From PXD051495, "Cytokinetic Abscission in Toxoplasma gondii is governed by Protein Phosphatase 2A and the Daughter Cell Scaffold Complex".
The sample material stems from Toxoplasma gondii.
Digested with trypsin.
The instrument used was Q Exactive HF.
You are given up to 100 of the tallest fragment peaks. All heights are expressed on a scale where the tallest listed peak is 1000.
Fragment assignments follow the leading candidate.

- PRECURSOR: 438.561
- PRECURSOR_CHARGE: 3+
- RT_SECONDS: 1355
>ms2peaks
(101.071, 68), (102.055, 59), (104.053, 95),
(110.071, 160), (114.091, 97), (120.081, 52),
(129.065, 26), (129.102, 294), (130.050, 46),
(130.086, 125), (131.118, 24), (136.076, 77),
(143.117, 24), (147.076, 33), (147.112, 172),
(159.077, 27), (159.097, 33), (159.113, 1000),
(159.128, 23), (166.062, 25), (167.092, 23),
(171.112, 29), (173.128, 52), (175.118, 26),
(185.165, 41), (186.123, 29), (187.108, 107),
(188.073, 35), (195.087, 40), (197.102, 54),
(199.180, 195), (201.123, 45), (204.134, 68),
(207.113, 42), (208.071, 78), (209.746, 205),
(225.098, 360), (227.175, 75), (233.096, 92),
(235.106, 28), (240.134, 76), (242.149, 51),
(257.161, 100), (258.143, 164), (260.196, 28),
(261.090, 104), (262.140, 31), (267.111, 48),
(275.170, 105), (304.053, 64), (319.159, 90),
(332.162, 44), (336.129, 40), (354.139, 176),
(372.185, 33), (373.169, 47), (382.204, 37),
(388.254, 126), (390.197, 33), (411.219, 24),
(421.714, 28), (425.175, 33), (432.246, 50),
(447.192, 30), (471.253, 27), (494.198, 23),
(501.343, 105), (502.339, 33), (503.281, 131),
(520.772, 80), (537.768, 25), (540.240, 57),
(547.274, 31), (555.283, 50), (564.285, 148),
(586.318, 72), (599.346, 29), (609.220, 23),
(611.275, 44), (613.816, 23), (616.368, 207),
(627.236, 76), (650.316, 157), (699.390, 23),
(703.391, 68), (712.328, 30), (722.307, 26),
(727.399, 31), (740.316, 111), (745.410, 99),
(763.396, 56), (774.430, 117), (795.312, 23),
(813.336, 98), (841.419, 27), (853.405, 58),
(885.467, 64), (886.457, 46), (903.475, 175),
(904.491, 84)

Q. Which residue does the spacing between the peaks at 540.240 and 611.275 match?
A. The separation is 71.035, consistent with alanine (A) at residue mass 71.037.

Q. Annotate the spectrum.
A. 101.071 = imm. Q, 102.055 = imm. E, 110.071 = imm. H, 129.102 = y1-H2O, 130.086 = y1-NH3, 147.112 = y1, 159.077 = internal-AS, 159.113 = a2, 187.108 = b2, 197.102 = internal-SH-CO, 199.180 = internal-LL-CO, 225.098 = internal-SH, 227.175 = internal-LL, 242.149 = internal-LQ, 257.161 = y2-H2O, 258.143 = y2-NH3, 275.170 = y2, 336.129 = internal-SHE-H2O, 354.139 = internal-SHE, 388.254 = y3, 425.175 = internal-SHEA, 501.343 = y4, 520.772 = y9++, 540.240 = b5, 555.283 = y10-H2O++, 564.285 = y10++, 599.346 = y5-NH3, 611.275 = b6, 613.816 = y11++, 616.368 = y5, 703.391 = y6, 774.430 = y7, 795.312 = b8-H2O, 813.336 = b8, 885.467 = y8-H2O, 886.457 = y8-NH3, 903.475 = y8

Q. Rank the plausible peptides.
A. SVSHEASDLLQK
Confidence in the match: very strong